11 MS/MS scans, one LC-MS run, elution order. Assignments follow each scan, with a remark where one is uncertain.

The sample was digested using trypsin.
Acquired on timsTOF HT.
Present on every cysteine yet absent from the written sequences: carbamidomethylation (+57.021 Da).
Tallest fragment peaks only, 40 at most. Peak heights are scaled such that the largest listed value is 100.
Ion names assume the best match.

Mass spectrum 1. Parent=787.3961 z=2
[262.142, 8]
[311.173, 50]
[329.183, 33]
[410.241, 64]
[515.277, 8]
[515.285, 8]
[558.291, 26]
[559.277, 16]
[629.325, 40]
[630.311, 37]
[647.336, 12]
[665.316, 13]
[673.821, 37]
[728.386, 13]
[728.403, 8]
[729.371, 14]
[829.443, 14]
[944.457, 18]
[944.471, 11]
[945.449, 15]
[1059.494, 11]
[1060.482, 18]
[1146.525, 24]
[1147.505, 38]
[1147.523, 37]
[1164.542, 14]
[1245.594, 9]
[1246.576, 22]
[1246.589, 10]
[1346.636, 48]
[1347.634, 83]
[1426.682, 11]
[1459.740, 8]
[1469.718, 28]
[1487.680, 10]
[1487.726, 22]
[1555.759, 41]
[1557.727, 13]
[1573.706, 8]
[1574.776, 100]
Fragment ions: 262.14: y2 +DK | 558.29: y5 +NT(-18.01)V | 629.33: y6 +A | 728.39: y7 +V | 829.44: y8 +T | 944.47: y9 +D | 1059.49: y10 +D | 1146.53: y11 +S | 1245.59: y12 +V | 1346.64: y13 +T | 673.82: y13^2 | 1459.74: y14 +I | 329.18: b3 +NIT | 515.29: b5 +VS | 630.31: b6 +D | 945.45: b9 +DTV | 665.32: y13-NH3^2 | 311.17: b3-H2O | 410.24: b4-H2O | 1246.59: y12 isotope
Shortlist:
1. NITVSDDTVANT(-18.01)VDK, probability 65%
2. NITVSDDTVANTVD(-18.01)K, probability 20%
Neutral mass: 1572.778 Da

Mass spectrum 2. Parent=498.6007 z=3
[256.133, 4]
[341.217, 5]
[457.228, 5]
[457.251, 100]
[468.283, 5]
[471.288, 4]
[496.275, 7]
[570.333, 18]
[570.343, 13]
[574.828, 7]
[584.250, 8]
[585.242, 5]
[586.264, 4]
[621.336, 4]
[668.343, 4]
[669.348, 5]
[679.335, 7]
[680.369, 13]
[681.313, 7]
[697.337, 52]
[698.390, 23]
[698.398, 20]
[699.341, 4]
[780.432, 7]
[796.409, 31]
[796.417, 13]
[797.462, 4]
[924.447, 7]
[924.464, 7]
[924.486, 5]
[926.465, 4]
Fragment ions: 457.25: y4 | 570.33: y5 +I | 698.40: y6 +Q | 797.46: y7 +V | 584.25: b7 | 697.34: b8 +L | 796.41: b9 +V | 924.46: b10 +Q | 780.43: y7-NH3 | 679.34: b8-H2O | 341.22: internal-LVQ
Shortlist:
1. AGSMPT(-18.01)GLVQIPNAR, probability 20%
2. AGS(-18.01)MPTGLVQIPNAR, probability 15%
Neutral mass: 1492.780 Da

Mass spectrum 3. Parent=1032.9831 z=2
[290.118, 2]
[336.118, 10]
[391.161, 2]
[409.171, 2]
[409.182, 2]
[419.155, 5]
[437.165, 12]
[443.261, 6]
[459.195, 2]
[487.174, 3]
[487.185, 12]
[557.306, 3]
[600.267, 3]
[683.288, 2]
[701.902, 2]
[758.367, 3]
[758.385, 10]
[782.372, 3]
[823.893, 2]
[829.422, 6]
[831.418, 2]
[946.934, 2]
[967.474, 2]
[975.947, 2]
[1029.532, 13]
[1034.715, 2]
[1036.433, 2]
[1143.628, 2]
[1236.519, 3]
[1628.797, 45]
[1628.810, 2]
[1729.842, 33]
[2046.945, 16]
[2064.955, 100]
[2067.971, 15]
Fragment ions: 443.26: y4 | 557.31: y5 +N | 758.39: y7 +SN | 829.42: y8 +A | 1029.53: y10 +SL | 1628.80: y15 | 1729.84: y16 +T | 336.12: b3 +DGY | 437.17: b4 +T | 1036.43: b9 | 1236.52: b11 +SL | 419.16: b4-H2O | 409.17: a4 | 2064.96: precursor | 487.19: internal-PD(-18.01)YE | 600.27: internal-PD(-18.01)YEI
Shortlist:
1. DGYTPD(-18.01)YEISLASNNPQAK, probability 25%
2. DGYTPDYE(-18.01)ISLASNNPQAK, probability 15%
Neutral mass: 2063.952 Da

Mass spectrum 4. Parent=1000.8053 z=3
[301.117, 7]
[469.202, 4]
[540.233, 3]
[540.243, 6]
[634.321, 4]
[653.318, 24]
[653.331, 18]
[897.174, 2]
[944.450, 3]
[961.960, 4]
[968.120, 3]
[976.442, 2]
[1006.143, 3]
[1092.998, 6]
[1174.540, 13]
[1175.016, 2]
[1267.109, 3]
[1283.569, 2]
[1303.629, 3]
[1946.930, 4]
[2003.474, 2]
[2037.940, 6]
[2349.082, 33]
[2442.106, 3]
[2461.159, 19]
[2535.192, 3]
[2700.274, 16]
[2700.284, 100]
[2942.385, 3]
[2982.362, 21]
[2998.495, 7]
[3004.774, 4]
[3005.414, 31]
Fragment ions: 634.32: y11^2 | 961.96: y17^2 | 2037.94: y18 +D | 1093.00: y19^2 +F | 1174.54: y20^2 +Y | 2461.16: y21 +I | 2700.27: y24 +PAA | 301.12: b4 | 469.20: b6 +PA | 540.24: b7 +A | 653.33: b8 +I
Shortlist:
1. GGGEPAAIYFDNSQT(-18.01)GWYLGMDKDGQLK, probability 20%
2. GGGEPAAIYFDNS(-18.01)QTGWYLGMDKDGQLK, probability 15%
Neutral mass: 2999.394 Da

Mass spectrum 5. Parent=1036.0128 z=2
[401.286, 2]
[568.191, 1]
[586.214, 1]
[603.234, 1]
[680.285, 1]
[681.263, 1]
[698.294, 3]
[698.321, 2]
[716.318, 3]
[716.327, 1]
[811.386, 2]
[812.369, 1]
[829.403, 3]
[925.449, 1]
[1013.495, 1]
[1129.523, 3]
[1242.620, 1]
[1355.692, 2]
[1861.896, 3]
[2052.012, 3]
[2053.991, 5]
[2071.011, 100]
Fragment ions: 401.29: y3 +ILR | 1129.52: y10 | 1242.62: y11 +L | 1355.69: y12 +L | 603.23: b6 | 716.32: b7 +I | 829.40: b8 +L | 586.21: b6-NH3 | 811.39: b8-H2O | 812.37: b8-NH3 | 2071.01: precursor
Shortlist:
1. TGTNNDILLDDN(-17.03)GNMVILR, probability 20%
2. TGTNNDILLDDNGN(-17.03)MVILR, probability 20%
Neutral mass: 2070.011 Da

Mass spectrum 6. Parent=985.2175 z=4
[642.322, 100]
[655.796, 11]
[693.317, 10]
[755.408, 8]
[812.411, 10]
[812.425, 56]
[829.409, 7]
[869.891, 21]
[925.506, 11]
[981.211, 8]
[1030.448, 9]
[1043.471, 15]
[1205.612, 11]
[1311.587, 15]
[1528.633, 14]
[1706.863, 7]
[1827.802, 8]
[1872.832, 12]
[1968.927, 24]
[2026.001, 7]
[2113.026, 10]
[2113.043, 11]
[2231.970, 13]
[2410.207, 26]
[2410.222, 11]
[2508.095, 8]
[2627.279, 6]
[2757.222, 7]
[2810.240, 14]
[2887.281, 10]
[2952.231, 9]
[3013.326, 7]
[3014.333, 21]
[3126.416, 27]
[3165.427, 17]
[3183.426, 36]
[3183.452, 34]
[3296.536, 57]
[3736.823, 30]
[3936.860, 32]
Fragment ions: 642.32: y6 | 755.41: y7 +L | 812.43: y8 +G | 925.51: y9 +L | 1706.86: y16 | 2026.00: y19 +YGV | 2113.04: y20 +S | 2410.21: y23 +PIS | 1205.61: y23^2 | 2627.28: y25 +GC | 1311.59: b11 | 1528.63: b13 +GC | 869.89: b15^2 +PI | 2231.97: b20 | 2757.22: b24 | 3013.33: b27 +AGQ | 3126.42: b28 +L | 3183.43: b29 +G | 3296.54: b30 +L | 2810.24: b25-H2O | 3165.43: b29-H2O | 3014.33: b27 isotope
Shortlist:
1. KIDEN(+0.98)GYM(+15.99)TIEGCPISSYGVFQYSAGQLGLPGDPTR, probability 75%
Neutral mass: 3936.841 Da

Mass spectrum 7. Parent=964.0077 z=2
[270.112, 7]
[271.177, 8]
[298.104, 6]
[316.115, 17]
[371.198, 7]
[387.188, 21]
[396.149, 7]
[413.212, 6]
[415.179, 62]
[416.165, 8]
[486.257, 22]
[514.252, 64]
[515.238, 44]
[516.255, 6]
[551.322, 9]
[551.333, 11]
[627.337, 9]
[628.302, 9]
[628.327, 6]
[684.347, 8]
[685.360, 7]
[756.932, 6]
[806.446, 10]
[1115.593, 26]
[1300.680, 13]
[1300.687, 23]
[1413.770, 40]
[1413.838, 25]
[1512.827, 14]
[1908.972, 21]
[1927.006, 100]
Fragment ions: 551.33: y5 | 1115.59: y10 | 1300.68: y13 +GGA | 1413.77: y14 +I | 1512.83: y15 +V | 756.93: y15^2 | 806.45: y16^2 +V | 316.12: b3 +(+27.99)-ASE | 415.18: b4 +V | 514.25: b5 +V | 627.34: b6 +I | 684.35: b7 +G | 298.10: b3-H2O | 387.19: a4 | 486.26: a5 | 1927.01: precursor
Shortlist:
1. (+27.99)-ASEVVIGGANFFGVLGHPK, probability 35%
Neutral mass: 1926.001 Da

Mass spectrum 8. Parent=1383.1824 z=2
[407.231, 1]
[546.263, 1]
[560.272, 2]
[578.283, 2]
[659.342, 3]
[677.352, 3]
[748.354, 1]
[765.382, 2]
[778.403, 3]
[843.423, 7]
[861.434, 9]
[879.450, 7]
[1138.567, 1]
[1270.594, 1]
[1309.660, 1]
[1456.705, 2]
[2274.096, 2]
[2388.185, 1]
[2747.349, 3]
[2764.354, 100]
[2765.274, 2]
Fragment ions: 407.23: y3 +YPK | 765.38: y6 +EQT | 1270.59: y10 | 1456.71: y12 +SV | 2388.19: y21 | 578.28: b5 | 677.35: b6 +V | 778.40: b7 +T | 879.45: b8 +T | 1309.66: b12 | 748.35: y6-NH3 | 560.27: b5-H2O | 659.34: b6-H2O | 861.43: b8-H2O
Shortlist:
1. VDYLSVTTPYGISVSDW(+3.99)IEQTYPK, probability 35%
Neutral mass: 2764.350 Da

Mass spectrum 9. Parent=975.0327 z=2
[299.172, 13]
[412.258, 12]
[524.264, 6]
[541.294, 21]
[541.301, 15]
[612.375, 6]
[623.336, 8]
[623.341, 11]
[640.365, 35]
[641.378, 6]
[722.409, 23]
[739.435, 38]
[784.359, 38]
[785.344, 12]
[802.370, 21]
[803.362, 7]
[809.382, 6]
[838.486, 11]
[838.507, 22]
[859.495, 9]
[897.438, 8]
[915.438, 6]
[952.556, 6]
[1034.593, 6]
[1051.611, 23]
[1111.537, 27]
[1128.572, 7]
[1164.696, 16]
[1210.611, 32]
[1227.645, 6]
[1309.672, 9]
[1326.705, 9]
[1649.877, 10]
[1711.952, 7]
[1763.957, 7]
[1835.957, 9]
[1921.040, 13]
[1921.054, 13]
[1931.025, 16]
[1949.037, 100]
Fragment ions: 785.34: y7 | 1111.54: y10 +NVI | 1210.61: y11 +V | 1309.67: y12 +V | 1763.96: y16 | 299.17: b3 +ANI | 412.26: b4 +L | 541.30: b5 +E | 640.37: b6 +V | 739.44: b7 +V | 838.51: b8 +V | 952.56: b9 +N | 1051.61: b10 +V | 1164.70: b11 +I | 524.26: b5-NH3 | 623.34: b6-NH3 | 722.41: b7-NH3 | 1034.59: b10-NH3 | 612.38: a6 | 1949.04: precursor
Shortlist:
1. ANILEVVVNVIPN(-17.03)TEGER, probability 25%
2. ANILEVVVN(-17.03)VIPNTEGER, probability 5%
Neutral mass: 1948.051 Da

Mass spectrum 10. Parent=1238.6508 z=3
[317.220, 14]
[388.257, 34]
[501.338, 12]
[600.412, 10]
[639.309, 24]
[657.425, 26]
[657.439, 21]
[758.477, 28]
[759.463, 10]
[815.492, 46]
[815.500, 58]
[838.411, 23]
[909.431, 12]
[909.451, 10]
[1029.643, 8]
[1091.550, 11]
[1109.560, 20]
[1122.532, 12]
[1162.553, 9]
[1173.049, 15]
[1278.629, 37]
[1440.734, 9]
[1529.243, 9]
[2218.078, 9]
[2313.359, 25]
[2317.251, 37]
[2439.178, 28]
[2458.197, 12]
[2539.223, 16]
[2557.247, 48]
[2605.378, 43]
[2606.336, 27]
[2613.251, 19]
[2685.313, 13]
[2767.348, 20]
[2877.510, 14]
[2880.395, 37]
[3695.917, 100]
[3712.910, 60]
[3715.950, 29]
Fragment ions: 317.22: y3 +VAK | 388.26: y4 +A | 501.34: y5 +L | 600.41: y6 +V | 657.43: y7 +G | 758.48: y8 +T | 815.50: y9 +G | 1029.64: y11 +TI | 2605.38: y25 | 639.31: b6 | 838.41: b8 +AQ | 909.45: b9 +A | 1109.56: b11 +TV | 2458.20: b22 | 2557.25: b23 +V | 2685.31: b25 +GA | 1091.55: b11-H2O | 2539.22: b23-H2O
Shortlist:
1. NADPQLAQATVTWNQNTN(+0.98)QFTLVGATIGTGVLAVAK, probability 25%
2. NADPQLAQATVTWNQN(+0.98)TNQFTLVGATIGTGVLAVAK, probability 20%
3. NADPQLAQATVTWN(+0.98)QNTNQFTLVGATIGTGVLAVAK, probability 20%
4. NADPQLAQATVTWNQNTNQFTLVGATIGTGVLAVAK selected as M+1, probability 15%
Neutral mass: 3712.931 Da

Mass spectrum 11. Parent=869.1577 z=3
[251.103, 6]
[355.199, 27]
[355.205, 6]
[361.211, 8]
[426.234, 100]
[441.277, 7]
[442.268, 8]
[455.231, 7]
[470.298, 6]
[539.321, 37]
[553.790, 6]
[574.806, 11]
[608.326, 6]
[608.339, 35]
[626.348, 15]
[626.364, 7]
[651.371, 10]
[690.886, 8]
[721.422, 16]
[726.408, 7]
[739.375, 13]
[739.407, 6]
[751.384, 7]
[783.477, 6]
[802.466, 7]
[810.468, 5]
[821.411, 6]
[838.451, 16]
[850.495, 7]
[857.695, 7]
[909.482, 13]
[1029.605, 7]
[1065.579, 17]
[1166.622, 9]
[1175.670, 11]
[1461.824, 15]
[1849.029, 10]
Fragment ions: 361.21: y3 +LTQ | 802.47: y7 | 1029.61: y10 +AGV | 355.20: b3 +(+27.99)-IVN | 426.23: b4 +A | 539.32: b5 +I | 626.35: b6 +S | 1849.03: y19-H2O | 608.34: b6-H2O | 721.42: b7-H2O | 442.27: internal-TIVQ
Shortlist:
1. (+27.99)-IVNAISLPAQSAGNLVAGVTIVQLTQ, probability 40%
Neutral mass: 2604.451 Da